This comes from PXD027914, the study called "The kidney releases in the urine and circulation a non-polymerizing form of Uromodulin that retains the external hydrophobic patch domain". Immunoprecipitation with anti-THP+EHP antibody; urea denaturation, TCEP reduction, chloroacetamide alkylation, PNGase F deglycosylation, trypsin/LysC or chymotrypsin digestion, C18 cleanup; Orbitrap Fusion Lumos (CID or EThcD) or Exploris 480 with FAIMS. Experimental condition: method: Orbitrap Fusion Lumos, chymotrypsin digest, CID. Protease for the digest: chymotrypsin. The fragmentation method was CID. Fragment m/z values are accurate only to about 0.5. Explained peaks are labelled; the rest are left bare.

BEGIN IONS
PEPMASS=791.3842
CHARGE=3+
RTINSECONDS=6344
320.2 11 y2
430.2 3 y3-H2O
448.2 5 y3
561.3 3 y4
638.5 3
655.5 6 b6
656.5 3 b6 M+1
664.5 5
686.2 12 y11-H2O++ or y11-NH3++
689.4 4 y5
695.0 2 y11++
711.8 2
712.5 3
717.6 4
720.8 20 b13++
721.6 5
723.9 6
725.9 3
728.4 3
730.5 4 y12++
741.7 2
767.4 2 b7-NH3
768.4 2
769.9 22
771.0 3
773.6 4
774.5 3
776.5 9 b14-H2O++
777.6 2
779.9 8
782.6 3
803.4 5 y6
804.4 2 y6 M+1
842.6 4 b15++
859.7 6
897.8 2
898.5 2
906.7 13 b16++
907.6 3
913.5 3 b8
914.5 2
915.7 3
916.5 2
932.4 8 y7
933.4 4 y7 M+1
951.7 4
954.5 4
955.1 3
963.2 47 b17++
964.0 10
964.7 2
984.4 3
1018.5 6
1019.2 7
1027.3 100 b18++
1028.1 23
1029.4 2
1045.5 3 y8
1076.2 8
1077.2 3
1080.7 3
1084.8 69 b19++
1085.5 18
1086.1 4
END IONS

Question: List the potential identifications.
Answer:
1) DKVQALEEANNDLENKIQDW - 99%

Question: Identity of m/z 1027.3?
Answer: mz=1027.3; ion=b18++; description=the first 18 residues (DKVQALEEANNDLENKIQ), charge 2+